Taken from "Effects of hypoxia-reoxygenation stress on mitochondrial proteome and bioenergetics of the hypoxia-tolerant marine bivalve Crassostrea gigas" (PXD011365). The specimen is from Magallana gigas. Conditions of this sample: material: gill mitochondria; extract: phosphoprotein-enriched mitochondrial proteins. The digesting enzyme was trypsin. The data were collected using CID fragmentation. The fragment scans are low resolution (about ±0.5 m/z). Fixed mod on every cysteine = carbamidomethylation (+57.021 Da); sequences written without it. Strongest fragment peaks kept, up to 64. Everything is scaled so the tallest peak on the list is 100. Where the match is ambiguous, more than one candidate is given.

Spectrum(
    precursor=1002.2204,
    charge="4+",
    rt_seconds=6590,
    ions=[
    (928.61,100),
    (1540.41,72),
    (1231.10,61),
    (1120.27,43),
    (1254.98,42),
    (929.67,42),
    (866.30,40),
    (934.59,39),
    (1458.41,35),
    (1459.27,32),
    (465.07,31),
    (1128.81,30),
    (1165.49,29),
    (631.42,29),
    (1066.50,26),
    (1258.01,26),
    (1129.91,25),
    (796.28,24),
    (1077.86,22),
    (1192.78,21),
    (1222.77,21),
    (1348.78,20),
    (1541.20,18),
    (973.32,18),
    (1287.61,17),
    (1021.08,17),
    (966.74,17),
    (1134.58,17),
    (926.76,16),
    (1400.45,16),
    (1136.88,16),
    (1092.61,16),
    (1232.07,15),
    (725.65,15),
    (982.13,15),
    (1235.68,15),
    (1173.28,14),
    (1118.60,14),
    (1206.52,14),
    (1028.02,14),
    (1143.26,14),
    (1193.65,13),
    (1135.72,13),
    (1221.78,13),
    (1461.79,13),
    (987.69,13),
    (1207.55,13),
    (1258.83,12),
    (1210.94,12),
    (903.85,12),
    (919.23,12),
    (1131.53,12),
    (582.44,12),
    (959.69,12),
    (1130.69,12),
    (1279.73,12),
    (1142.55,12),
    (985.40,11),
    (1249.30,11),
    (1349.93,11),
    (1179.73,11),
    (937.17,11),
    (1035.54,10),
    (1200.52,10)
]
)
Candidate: no reliable match